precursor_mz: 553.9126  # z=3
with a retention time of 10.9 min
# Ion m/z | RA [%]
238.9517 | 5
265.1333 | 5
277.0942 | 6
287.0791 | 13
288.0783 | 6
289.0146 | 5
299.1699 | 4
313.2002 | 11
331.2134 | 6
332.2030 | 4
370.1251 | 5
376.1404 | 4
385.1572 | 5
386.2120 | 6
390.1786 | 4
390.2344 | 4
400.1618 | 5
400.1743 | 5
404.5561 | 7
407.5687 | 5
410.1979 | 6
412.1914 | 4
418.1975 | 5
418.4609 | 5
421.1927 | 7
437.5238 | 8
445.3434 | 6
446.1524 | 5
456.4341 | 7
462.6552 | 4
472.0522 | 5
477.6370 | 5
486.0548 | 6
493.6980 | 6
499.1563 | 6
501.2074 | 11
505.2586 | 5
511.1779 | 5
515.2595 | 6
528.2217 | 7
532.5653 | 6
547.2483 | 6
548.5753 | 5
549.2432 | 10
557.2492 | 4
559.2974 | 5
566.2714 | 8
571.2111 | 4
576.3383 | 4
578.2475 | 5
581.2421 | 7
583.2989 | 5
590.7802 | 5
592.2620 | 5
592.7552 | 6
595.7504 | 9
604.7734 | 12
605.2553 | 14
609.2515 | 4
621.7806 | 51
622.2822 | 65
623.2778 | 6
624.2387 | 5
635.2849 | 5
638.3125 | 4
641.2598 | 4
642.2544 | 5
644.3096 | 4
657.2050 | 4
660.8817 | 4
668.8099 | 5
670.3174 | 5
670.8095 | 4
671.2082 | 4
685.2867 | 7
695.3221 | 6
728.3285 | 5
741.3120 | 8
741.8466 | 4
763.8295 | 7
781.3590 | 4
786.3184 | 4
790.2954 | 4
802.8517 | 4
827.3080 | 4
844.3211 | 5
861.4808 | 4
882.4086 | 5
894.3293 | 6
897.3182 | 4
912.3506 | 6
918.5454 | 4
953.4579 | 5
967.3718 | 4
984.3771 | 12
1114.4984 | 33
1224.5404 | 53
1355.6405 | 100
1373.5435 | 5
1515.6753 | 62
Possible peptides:
- GSC[Carbamidomethyl]LQLC[Carbamidomethyl]EEHDRR [99%]
Mods: carbamidomethylation on C3 and carbamidomethylation on C7
Error: -5.6 ppm
Backbone bonds with an ion: 8 of 12
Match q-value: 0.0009
Protein match: Complement component 6, duplicate 2 (LOC116034818, A0A8D0AK54)
Protein positions: 61-73
Fragment annotation: 277.0942 a3 | 287.0791 b3-H2O | 331.2134 y2 | 400.1618 b4-H2O | 412.1914 y6-H2O^2 | 421.1927 y6^2 | 501.2074 y7^2 | 515.2595 int. C[Carbamidomethyl]LQL | 528.2217 b5-H2O | 549.2432 y8-NH3^2 | 566.2714 y4-NH3 | 583.2989 y4 | 621.7806 y9^2 | 622.2822 y9^2+i | 695.3221 y5-NH3 | 984.3771 y7-NH3 | 1114.4984 y8 | 1224.5404 y9-H2O | 1355.6405 y10 | 1515.6753 y11

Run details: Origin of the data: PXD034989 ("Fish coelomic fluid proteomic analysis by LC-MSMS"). For digestion, trypsin was used. These spectra were measured on timsTOF Pro.